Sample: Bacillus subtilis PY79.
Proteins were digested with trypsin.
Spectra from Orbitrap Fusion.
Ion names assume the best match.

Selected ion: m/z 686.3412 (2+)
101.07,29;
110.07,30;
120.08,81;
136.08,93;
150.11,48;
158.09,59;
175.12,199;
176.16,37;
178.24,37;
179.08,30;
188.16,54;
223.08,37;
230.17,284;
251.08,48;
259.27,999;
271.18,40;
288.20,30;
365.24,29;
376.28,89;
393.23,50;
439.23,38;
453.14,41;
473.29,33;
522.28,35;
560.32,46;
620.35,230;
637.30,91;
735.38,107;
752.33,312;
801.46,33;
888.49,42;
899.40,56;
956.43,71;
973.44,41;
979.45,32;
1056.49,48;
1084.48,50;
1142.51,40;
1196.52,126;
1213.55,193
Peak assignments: 101.07 = Imm-Q; 120.08 = Imm-F; 136.08 = Imm-Y; 158.09 = y1-NH3+; 175.12 = y1+; 230.17 = intact tag; 271.18 = y2-NH3+; 288.20 = y2+; 365.24 = a1+; 393.23 = b1+; 473.29 = y4+; 522.28 = b2+; 620.35 = y5+; 637.30 = b3+; 735.38 = y6+; 752.33 = b4+; 899.40 = b5+; 956.43 = b6+; 979.45 = y8+; 1056.49 = a7+; 1084.48 = b7+
Top hit: [TMT6plex]-YEN[Deamidated]DFGQIR
Match confidence: firm
Could also be: none found
PTMs: a TMT 6/10/11-plex tag on the N-terminus and deamidation on N3
Molecular formula: C58[13C]4H91N14[15N]O20
Calculated mass: 1370.6669 Da
Precursor mass error: +0.7 ppm
Explained intensity: 49%
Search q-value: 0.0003
Residues whose order the peaks leave open: none